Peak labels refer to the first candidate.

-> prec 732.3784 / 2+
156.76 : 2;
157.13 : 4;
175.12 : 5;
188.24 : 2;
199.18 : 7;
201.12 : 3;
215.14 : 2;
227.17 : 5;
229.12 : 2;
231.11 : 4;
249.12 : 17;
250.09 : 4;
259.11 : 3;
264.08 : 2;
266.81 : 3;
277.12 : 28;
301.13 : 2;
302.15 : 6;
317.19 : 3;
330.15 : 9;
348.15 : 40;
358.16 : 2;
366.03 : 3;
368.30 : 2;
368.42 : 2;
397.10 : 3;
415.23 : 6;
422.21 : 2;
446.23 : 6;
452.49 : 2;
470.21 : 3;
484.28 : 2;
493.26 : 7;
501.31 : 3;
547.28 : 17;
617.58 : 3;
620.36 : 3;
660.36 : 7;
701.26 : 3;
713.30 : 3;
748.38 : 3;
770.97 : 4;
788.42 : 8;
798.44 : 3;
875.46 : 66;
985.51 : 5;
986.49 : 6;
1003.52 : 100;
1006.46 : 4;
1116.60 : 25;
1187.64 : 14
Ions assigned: y1 at 175.12 | int IT at 215.14 | a2 at 249.12 | b2-H2O at 259.11 | b2 at 277.12 | y3 at 317.19 | b3-H2O at 330.15 | b3 at 348.15 | y4 at 446.23 | y9-H2O 2+ at 493.26 | y5 at 547.28 | y6 at 660.36 | y7 at 788.42 | y8 at 875.46 | y9-H2O at 985.51 | y9-NH3 at 986.49 | y9 at 1003.52 | y10 at 1116.60 | y11 at 1187.64
Best candidate: EFAIQSQITEAAR (confident)
Mods: none
Elemental formula: C63H102N18O22
Theoretical neutral mass: 1462.7416 Da
Precursor error: +0.4 ppm
Matched intensity: 78%
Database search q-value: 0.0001
From protein: FERM domain-containing protein 4A (Frmd4a, Q8BIE6)
Protein positions: 453-465
Species: Mus musculus
Observed mass: 1462.742 Da

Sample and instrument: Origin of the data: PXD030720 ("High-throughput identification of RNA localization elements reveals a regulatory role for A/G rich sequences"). Sample source (organism): Mus musculus. Protein digestion was performed with trypsin. Data acquired on Q Exactive HF. Peaks come from MaxQuant's processed lists, in which most multiply charged fragments are given as 1+.